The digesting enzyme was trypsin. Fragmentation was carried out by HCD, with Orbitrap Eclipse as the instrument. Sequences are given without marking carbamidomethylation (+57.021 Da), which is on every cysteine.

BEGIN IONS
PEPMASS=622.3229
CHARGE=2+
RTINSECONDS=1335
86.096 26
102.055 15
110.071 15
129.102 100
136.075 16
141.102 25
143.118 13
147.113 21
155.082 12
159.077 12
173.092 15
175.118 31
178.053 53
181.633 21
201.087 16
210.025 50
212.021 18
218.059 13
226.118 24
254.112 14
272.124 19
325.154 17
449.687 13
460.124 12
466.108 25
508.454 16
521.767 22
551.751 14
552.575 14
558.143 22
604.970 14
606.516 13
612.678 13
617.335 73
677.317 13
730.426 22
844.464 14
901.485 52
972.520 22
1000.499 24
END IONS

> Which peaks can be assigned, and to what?
617.335 [y6]; 901.485 [y9]; 175.118 [y1]; 86.096 [L/I immonium]; 972.520 [y10]; 730.426 [y7]; 272.124 [b3]; 325.154 [b4-H2O]; 201.087 [b2]; 102.055 [a1]; 173.092 [a2]; 254.112 [b3-H2O]; 844.464 [y8]

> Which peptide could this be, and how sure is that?
  EAAAGNIGGQTVR | 99%